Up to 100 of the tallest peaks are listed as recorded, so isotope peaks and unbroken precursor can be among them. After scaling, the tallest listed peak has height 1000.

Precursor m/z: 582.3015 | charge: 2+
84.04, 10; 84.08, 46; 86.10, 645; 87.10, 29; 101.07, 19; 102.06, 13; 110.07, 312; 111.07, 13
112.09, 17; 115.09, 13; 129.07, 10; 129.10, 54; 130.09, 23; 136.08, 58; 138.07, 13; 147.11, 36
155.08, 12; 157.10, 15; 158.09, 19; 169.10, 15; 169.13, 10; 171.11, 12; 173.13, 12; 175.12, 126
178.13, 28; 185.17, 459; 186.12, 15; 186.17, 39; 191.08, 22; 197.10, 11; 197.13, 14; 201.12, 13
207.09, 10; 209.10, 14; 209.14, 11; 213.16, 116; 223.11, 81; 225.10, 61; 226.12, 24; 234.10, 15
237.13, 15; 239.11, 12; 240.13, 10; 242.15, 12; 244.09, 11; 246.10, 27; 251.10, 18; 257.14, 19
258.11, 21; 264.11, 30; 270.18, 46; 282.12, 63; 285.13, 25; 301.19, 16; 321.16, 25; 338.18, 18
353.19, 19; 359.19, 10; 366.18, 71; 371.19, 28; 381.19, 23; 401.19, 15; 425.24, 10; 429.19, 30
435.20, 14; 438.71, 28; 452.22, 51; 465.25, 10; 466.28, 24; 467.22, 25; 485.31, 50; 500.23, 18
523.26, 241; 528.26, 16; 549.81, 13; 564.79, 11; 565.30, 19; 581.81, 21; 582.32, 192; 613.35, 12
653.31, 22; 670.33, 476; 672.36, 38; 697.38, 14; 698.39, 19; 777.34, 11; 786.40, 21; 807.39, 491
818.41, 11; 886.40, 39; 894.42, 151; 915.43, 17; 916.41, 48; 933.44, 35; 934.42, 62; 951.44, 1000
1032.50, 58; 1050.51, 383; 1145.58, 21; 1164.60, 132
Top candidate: IVGSHFANYR
Posterior probability: 0.99
Theoretical neutral mass: 1162.5883 Da | Precursor mass error: +0.1 ppm | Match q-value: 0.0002 | Precursor neutral mass: 1162.588 Da
Fragment annotation:
175.12	y1+
338.18	y2+
452.22	y3+
523.26	y4+
670.33	y5+
807.39	y6+
894.42	y7+
951.44	y8+
1050.51	y9+
213.16	b2+
270.18	b3+
158.09	y1-NH3+
321.16	y2-NH3+
435.20	y3-NH3+
653.31	y5-NH3+
438.71	y7-H2O++
933.44	y8-H2O+
934.42	y8-NH3+
467.22	y8-H2O++
1032.50	y9-H2O+
185.17	a2+
129.10	VG-CO internal
157.10	VG internal
197.10	SH-CO internal
207.09	SH-H2O internal
225.10	SH internal
257.14	HF-CO internal
264.11	GSH-H2O internal
282.12	GSH internal
285.13	HF internal
381.19	VGSH internal
429.19	GSHF internal
86.10	L/I immonium
110.07	H immonium
112.09	R-NH3 immonium
136.08	Y immonium
87.10	L/I immonium 13C
111.07	H immonium 13C
186.17	a2+ 13C

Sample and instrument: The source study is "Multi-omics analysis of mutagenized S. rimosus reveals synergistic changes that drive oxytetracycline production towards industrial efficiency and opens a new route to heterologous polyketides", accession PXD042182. Sample from Streptomyces rimosus subsp. rimosus. Recorded for this sample: material: cells. Peptides were produced with trypsin as the protease. Instrument | Q Exactive HF. Where isotope peaks gave a fragment's charge, it was converted to its singly charged m/z.